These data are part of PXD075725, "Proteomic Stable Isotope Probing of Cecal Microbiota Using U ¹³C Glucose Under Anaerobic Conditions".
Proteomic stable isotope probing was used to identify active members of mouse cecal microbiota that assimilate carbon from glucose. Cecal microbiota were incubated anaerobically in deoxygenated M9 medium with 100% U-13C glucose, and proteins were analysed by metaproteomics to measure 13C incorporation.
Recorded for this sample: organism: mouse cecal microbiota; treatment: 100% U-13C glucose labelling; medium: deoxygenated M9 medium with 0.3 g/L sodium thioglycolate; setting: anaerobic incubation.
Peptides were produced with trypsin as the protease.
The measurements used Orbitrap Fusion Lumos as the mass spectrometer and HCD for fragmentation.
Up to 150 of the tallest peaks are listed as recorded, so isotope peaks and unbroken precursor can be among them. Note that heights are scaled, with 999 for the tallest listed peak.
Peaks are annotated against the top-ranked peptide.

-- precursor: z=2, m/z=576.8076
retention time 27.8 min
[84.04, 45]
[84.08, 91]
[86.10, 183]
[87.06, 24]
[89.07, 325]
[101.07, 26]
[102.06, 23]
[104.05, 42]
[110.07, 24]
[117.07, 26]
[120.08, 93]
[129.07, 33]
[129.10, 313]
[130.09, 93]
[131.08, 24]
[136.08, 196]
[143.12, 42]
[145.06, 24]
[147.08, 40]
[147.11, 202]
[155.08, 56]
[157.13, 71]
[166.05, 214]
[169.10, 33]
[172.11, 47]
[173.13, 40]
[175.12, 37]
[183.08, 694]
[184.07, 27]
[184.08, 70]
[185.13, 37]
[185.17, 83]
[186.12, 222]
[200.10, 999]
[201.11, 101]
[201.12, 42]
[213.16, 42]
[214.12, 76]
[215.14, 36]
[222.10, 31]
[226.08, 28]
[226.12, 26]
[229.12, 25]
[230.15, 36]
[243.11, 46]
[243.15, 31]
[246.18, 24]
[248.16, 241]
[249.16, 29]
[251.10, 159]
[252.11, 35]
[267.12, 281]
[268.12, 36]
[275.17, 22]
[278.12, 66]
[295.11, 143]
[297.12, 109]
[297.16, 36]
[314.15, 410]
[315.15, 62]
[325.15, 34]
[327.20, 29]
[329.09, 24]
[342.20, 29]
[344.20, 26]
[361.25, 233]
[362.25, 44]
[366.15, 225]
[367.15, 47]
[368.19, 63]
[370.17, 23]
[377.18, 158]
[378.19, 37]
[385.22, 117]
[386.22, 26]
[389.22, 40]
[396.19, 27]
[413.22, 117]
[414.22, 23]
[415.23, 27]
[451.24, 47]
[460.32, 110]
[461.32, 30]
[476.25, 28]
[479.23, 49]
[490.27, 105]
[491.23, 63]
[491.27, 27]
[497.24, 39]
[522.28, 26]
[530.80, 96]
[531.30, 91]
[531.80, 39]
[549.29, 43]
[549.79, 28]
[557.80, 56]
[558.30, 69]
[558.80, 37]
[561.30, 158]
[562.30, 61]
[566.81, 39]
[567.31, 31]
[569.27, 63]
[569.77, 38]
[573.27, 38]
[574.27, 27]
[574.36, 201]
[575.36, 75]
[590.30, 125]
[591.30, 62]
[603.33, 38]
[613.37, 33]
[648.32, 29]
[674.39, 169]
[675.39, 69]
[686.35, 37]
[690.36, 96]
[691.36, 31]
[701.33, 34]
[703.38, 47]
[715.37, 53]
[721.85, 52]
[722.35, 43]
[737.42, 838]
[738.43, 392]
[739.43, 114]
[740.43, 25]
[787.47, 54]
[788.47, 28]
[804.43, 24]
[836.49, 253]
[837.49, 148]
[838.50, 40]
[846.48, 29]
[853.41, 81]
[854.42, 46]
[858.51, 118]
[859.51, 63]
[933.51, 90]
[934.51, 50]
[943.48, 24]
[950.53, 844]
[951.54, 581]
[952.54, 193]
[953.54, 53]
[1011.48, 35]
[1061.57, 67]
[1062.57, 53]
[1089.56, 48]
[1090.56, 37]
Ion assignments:
imm. Q-NH3: 84.04
imm. K-NH3: 84.08
imm. L/I: 86.10
imm. Q: 101.07
imm. M: 104.05
y1-H2O: 129.07
imm. Y: 136.08
y1: 147.08
a2: 267.12
a2 13C: 268.12
y2: 275.17
b2: 295.11
b3: 366.15
b3 13C: 367.15
y4: 389.22
a4: 451.24
b4: 479.23
y5: 490.27
y5 13C: 491.27
y6: 561.30
y6 13C: 562.30
y7: 674.39
y7 13C: 675.39
y8: 787.47
y8 13C: 788.47
y9: 858.51
y9 13C: 859.51
Candidate: MYAIIATGGKQ
Reliability: very likely, 95%
Mods: none | Formula: C51H85N13O15S | Explained intensity: 16% | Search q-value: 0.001 | Cleavage: one end was not made by the enzyme